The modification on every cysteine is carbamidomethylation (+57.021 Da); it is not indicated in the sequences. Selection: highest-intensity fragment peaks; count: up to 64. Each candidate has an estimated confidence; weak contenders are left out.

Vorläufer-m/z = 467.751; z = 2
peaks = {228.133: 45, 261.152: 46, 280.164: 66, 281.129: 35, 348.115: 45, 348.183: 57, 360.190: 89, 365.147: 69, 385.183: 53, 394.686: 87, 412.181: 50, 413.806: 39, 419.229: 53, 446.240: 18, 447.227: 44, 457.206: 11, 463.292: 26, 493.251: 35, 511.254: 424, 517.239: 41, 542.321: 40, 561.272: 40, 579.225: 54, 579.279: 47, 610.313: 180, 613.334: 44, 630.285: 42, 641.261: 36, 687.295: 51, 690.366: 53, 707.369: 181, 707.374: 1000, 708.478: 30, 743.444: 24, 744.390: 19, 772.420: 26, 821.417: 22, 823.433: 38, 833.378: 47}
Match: LNPVYSNK (0.99)
Modifications: none; Bond coverage: 6 of 7; Protein match: TonB-linked outer membrane protein, SusC/RagA family (SAMN05444388_11091, A0A1M5SQC9); Position in protein: 1096-1103
Matched peaks:
| m/z | ion |
|---|---|
| 707.374 | y6 |
| 511.254 | y4 |
| 610.313 | y5 |
| 360.190 | internal-PVY |
| 348.183 | y3 |
| 261.152 | y2 |
| 228.133 | b2 |
| 821.417 | y7 |

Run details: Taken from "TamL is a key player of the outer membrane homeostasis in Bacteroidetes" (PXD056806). Sampled organism(s): Flavobacterium johnsoniae. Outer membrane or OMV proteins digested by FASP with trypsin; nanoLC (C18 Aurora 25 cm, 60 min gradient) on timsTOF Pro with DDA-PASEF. The sample: medium: CYE medium. The proteins were cleaved with trypsin. The instrument in this experiment was timsTOF Pro.